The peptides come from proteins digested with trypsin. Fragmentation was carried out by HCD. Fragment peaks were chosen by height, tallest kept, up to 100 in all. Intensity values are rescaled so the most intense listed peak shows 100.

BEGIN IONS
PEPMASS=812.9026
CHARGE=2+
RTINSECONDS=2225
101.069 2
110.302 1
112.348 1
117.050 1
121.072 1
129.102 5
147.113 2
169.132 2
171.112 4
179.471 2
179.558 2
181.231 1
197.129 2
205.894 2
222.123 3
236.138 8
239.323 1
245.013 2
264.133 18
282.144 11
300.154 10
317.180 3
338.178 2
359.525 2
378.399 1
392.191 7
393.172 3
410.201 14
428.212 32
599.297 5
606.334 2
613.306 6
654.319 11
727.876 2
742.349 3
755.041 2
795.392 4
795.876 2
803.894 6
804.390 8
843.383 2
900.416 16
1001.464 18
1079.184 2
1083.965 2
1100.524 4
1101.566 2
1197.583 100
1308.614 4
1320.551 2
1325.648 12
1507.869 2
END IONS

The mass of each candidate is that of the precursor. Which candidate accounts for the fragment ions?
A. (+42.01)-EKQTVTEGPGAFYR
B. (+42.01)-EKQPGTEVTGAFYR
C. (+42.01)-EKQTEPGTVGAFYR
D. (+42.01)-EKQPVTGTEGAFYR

Option: D; peptide: (+42.01)-EKQPVTGTEGAFYR. b and y ions with a match: 7 for A, 8 for B, 7 for C and 11 for D.

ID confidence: confident
Marked peaks:
338.18,y2
613.31,y5
742.35,y6
900.42,y8
1001.46,y9
1100.52,y10
1197.58,y11
599.30,y11^2
1325.65,y12
300.15,b2
428.21,b3
1308.61,y12-17
654.32,y12-18^2
282.14,b2-18
410.20,b3-18
803.89,p-18^2
804.39,p-17^2
169.13,int(PV-28)
197.13,int(PV)
101.07,immonium Q